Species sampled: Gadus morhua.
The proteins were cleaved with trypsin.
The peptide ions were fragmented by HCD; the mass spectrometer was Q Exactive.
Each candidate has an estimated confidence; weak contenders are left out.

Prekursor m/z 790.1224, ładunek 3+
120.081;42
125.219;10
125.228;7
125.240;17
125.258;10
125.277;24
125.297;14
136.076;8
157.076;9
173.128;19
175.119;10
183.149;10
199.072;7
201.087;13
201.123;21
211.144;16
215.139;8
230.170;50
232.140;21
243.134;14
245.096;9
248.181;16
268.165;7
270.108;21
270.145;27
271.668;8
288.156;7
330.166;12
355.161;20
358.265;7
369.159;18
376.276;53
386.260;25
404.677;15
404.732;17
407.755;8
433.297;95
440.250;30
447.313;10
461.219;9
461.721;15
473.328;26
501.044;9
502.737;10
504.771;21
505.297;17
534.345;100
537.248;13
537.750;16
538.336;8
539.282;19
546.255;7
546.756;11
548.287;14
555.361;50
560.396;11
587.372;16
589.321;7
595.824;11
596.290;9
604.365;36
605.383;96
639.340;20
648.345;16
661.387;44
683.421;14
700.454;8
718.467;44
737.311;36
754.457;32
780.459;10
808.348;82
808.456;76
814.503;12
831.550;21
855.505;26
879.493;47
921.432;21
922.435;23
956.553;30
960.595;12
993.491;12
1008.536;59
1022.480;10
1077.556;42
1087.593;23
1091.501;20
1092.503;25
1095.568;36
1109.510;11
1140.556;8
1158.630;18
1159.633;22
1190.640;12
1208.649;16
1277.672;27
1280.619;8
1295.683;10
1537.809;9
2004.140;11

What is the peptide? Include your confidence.
(+229.16)-FGAVGFAESISLELIATGK(+229.16)
Estimated confidence: 99%

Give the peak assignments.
{"120.081": "Imm-F", "173.128": "int(SI-CO)", "201.087": "int(AE)", "201.123": "int(SI)", "215.139": "int(LE-CO)", "230.170": "whole tag", "243.134": "int(LE)", "270.145": "int(SIS-H2O)", "288.156": "int(SIS)", "330.166": "int(ESI)", "358.265": "y1-H2O+", "376.276": "y1+", "433.297": "y2+", "505.297": "b3+", "534.345": "y3+", "587.372": "y4-H2O+", "604.365": "b4+", "605.383": "y4+", "661.387": "b5+", "700.454": "y5-H2O+", "718.467": "y5+", "780.459": "a6+", "808.456": "b6+", "831.550": "y6+", "879.493": "b7+", "960.595": "y7+", "1008.536": "b8+", "1077.556": "b9-H2O+", "1095.568": "b9+", "1190.640": "b10-H2O+", "1208.649": "b10+", "1277.672": "b11-H2O+", "1295.683": "b11+", "1537.809": "b13+"}
Likely co-fragmented peptide: (+229.16)-MLDFEQFLPM(+15.99)LQAIAK(+229.16), 3+, precursor 790.44. Ions: y2+ 447.313, y3+ 560.396, b3+ 589.321, b6+ 993.491, b7+ 1140.556